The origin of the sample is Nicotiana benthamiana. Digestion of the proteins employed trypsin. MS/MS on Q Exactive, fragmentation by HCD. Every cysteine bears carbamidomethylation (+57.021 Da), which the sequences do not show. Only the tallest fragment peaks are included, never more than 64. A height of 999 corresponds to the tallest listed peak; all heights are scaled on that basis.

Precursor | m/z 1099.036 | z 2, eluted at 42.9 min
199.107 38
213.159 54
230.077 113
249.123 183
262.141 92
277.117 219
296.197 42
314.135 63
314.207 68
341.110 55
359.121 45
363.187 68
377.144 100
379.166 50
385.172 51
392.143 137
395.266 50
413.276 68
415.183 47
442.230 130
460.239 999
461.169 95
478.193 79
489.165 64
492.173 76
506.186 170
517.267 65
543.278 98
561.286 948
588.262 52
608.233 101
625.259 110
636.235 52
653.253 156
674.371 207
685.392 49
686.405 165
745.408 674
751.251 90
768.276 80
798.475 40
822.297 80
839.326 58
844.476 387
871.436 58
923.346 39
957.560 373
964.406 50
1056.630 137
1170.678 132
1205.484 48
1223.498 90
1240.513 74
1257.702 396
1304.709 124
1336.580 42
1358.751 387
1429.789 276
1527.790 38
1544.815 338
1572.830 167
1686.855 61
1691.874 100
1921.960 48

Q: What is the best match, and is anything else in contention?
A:
1. FEDNFDATSNVIVAITPTDK 0.99

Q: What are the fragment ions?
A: 199.107 [int. TP] | 213.159 [int. VI] | 230.077 [int. DN] | 249.123 [a2] | 262.141 [y2] | 277.117 [b2] | 314.135 [int. PTD] | 341.110 [int. EDN-H2O] | 359.121 [int. EDN] | 363.187 [y3] | 377.144 [int. DNF] | 392.143 [b3] | 415.183 [int. TPTD] | 442.230 [y4-H2O] | 460.239 [y4] | 478.193 [a4] | 489.165 [b4-NH3] | 492.173 [int. DNFD] | 506.186 [b4] | 543.278 [y5-H2O] | 561.286 [y5] | 625.259 [a5] | 636.235 [b5-NH3] | 653.253 [b5] | 674.371 [y6] | 745.408 [y7] | 751.251 [b6-NH3] | 768.276 [b6] | 822.297 [b7-NH3] | 839.326 [b7] | 844.476 [y8] | 923.346 [b8-NH3] | 957.560 [y9] | 1056.630 [y10] | 1170.678 [y11] | 1240.513 [b11] | 1257.702 [y12] | 1336.580 [b12-NH3] | 1358.751 [y13] | 1429.789 [y14] | 1527.790 [y15-NH3] | 1544.815 [y15] | 1691.874 [y16]